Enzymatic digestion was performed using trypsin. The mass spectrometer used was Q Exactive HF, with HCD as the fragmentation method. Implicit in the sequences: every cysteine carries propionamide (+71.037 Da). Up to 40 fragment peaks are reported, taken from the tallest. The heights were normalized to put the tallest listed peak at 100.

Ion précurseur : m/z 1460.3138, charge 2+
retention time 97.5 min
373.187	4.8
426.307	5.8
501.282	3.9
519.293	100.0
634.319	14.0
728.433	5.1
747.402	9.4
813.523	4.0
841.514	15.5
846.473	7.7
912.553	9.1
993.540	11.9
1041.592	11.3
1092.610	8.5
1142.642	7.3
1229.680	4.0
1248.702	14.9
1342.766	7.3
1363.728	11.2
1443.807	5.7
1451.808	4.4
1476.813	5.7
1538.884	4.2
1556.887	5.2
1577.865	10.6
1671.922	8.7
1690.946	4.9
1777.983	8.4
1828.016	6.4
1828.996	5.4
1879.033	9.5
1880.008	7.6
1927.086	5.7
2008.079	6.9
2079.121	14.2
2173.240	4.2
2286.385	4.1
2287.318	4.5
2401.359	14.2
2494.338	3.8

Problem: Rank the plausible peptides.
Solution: KVVVSTNIAETSLTIDGVVFVIDPGFAK
Estimated confidence: 99%
Lower-ranked matches: n/a

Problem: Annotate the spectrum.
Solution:
  519.293 y5
  634.319 y6
  747.402 y7
  846.473 y8
  993.540 y9
  1092.610 y10
  1248.702 y12
  1363.728 y13
  1476.813 y14
  1577.865 y15
  1690.946 y16
  1777.983 y17
  1879.033 y18
  2008.079 y19
  2079.121 y20
  2494.338 y24
  426.307 b4
  728.433 b7
  841.514 b8
  912.553 b9
  1041.592 b10
  1142.642 b11
  1229.680 b12
  1342.766 b13
  1443.807 b14
  1556.887 b15
  1671.922 b16
  1828.016 b18
  1927.086 b19
  2173.240 b21
  2401.359 b23
  1538.884 b15-18
  813.523 a8
  1451.808 precursor-17^2
  373.187 PGFA internal

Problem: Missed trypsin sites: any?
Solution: 1, after K1.

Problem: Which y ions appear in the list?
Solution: y5, y6, y7, y8, y9, y10, y12, y13, y14, y15, y16, y17, y18, y19, y20 and y24.